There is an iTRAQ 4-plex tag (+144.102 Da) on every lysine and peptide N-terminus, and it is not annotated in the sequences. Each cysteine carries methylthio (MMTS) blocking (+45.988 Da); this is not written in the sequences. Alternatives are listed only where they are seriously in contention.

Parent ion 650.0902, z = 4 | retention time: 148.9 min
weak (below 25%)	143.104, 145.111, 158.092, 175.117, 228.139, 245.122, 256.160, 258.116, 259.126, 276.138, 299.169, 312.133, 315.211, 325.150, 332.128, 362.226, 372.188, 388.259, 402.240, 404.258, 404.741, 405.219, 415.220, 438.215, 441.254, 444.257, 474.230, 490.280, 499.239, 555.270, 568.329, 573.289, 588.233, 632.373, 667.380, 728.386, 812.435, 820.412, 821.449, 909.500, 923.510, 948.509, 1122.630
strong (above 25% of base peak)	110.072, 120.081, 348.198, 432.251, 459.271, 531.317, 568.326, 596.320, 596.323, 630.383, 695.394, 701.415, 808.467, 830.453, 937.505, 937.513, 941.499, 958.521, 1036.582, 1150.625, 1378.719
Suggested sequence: AVSGHVLEVNLDNFQEAVVGLSR, probability 99%
Modifications: only the fixed ones
Explained intensity: 66%
Bond coverage: 18 of 22
From protein: Thioredoxin (trxA, A0A2W1KGI5)
Order taken from the database: A1-V2, N13-F14, G20-S22
Assigned peaks: 175.12 is y1, 432.25 is y4, 531.32 is y5, 630.38 is y6, 701.42 is y7, 830.45 is y8, 958.52 is y9, 315.21 is b2, 402.24 is b3, 459.27 is b4, 596.32 is b5, 695.39 is b6, 348.20 is b6++, 808.47 is b7, 404.74 is b7++, 937.51 is b8, 1036.58 is b9, 1150.63 is b10, 632.37 is b11++, 1378.72 is b12, 820.41 is b14++, 158.09 is y1-NH3, 245.12 is y2-NH3, 415.22 is y4-NH3, 941.50 is y9-NH3, 441.25 is b4-H2O, 568.33 is a5, 1122.63 is a10, 110.07 is imm H, 120.08 is imm F

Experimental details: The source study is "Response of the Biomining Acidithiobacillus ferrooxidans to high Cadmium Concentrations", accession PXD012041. Species of origin: Acidithiobacillus ferrooxidans ATCC 53993. Experimental condition: strain: ATCC 53993; material: cells; itraq mix: control (114), adapted to 100 mM CdSO4 (115), 60 min shock in 75 mM CdSO4 (116). Proteolysis: trypsin. What were the spectra measured on? TripleTOF 5600.